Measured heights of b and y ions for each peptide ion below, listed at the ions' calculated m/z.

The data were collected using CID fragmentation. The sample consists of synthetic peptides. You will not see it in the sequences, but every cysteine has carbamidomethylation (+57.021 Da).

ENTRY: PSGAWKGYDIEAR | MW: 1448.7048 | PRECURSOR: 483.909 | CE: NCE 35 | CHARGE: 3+
         M/Z         Int.   annotation
     175.119           11           y1
     185.092           11           b2
     188.103            1         y3^2
     242.114            5           b3
     246.156           20           y2
     302.158            2         y5^2
     313.151            7           b4
     314.166            6         b6^2
     375.199           11           y3
     412.201            7         y7^2
     424.208            7         b8^2
     476.248           11         y8^2
     488.283            3           y4
     499.230            7           b5
     538.264            4        b10^2
     569.288           11         y9^2
     602.785           10        b11^2
     603.310           20           y5
     604.807           18        y10^2
     627.325            9           b6
     633.317           88        y11^2
     638.304            5        b12^2
     676.833          100        y12^2
     684.346            4           b7
     766.373           13           y6
     823.394           19           y7
     847.410            1           b8
     951.489            2           y8
     962.437            1           b9
    1075.521            1          b10
//

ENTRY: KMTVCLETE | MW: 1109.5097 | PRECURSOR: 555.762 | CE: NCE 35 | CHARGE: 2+
         M/Z         Int.   annotation
     249.108           45           y2
     260.143            4           b2
     310.648            1         b5^2
     361.190            9           b3
     367.190            1         b6^2
     378.151           12           y3
     431.712            2         b7^2
     460.259           53           b4
     482.236           34         b8^2
     491.235           20           y4
     620.289           22           b5
     651.265           48           y5
     733.374           39           b6
     750.334           10           y6
     851.382            7           y7
     862.416          100           b7
     963.464           57           b8
     982.422            4           y8
//

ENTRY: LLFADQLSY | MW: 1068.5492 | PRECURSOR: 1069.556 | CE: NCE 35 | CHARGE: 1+
         M/Z         Int.   annotation
     374.244            2           b3
     382.197            1           y3
     445.281            2           b4
     510.256            5           y4
     560.308            8           b5
     625.283            5           y5
     688.366           31           b6
     696.320            6           y6
     801.451          100           b7
     843.388           34           y7
     888.483           91           b8
     956.472            1           y8
//